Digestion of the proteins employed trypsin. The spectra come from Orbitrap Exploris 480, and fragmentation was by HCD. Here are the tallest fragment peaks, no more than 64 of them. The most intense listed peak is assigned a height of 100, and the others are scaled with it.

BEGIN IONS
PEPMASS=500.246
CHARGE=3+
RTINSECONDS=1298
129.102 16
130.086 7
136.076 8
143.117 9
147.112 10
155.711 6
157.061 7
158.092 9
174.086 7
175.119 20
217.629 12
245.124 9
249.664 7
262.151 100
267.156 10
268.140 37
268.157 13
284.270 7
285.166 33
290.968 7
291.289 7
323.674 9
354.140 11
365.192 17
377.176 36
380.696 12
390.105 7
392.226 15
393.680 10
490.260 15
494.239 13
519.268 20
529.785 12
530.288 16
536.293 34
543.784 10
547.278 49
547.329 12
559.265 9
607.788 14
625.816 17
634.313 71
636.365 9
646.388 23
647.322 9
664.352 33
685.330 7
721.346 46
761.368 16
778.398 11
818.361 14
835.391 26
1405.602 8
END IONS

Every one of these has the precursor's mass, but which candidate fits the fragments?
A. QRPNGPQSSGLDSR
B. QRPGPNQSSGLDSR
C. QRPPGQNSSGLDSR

Best fit: C

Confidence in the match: strong
Ion assignments: {"y1-NH3": 158.09, "y1": 175.12, "y2-NH3": 245.12, "y2": 262.15, "b2-H2O": 267.16, "b2-NH3": 268.14, "b2": 285.17, "b6-H2O++": 323.67, "b3-NH3": 365.19, "y3": 377.18, "b7-H2O++": 380.70, "y4": 490.26, "b5-NH3": 519.27, "b5": 536.29, "y5": 547.28, "y11++": 559.27, "y12++": 607.79, "y6": 634.31, "b6-NH3": 647.32, "b6": 664.35, "y7": 721.35, "b7-NH3": 761.37, "b7": 778.40, "y8-NH3": 818.36, "y8": 835.39}